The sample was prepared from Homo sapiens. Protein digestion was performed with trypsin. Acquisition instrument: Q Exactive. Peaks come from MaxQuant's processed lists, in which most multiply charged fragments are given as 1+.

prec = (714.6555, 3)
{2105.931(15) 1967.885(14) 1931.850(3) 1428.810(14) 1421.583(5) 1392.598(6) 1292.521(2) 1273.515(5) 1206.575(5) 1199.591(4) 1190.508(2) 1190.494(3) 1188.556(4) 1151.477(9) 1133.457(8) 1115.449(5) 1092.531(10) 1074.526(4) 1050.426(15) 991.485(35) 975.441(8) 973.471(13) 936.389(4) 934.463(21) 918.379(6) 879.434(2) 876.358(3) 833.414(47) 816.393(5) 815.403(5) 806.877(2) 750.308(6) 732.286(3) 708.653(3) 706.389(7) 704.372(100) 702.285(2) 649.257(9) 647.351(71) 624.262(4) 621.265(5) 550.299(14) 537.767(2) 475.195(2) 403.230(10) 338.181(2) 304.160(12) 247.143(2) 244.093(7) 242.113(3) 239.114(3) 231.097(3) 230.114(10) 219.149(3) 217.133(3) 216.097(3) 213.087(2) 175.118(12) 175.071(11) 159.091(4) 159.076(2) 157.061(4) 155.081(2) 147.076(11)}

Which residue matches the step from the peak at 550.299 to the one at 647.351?
The peaks are 97.052 apart, matching proline (P) with residue mass 97.053.

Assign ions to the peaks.
147.076 → a(2)
155.081 → internal-GP
157.061 → b(2)-18
159.076 → internal-TG
159.091 → immonium W
175.071 → b(2)
175.118 → y(1)
213.087 → internal-TE-18
216.097 → internal-NT
219.149 → internal-FV-28
231.097 → internal-TE
239.114 → internal-HT
244.093 → b(3)-18
247.143 → internal-FV
304.160 → y(2)
403.230 → y(3)
475.195 → internal-SSYH
537.767 → y(10)-18^2
550.299 → y(4)
621.265 → a(6)
647.351 → y(5)
649.257 → b(6)
704.372 → y(6)
708.653 → precursor-18^3
750.308 → b(7)
806.877 → y(14)-18^2
815.403 → y(7)-18
816.393 → y(7)-17
833.414 → y(7)
918.379 → b(8)-18
934.463 → y(8)
936.389 → b(8)
973.471 → y(9)-18
975.441 → y(17)-18^2
991.485 → y(9)
1050.426 → b(9)
1074.526 → y(10)-18
1092.531 → y(10)
1133.457 → b(10)-18
1151.477 → b(10)
1188.556 → y(11)-18
1190.494 → b(11)-18
1206.575 → y(11)
1292.521 → b(12)-17
1967.885 → y(17)

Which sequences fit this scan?
SSSSYHTWNTGTEGPFVER, very high, 99%

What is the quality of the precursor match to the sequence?
The calculated m/z is 714.6556, so the error is -0.2 ppm.

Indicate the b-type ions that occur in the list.
b2, b6, b7, b8, b9 and b10.

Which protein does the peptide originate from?
Gem-associated protein 5 (GEMIN5, Q8TEQ6), residues 1141 to 1159.

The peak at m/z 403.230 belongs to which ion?
m/z 403.230 = y(3); the last 3 residues (VER), charge 1+.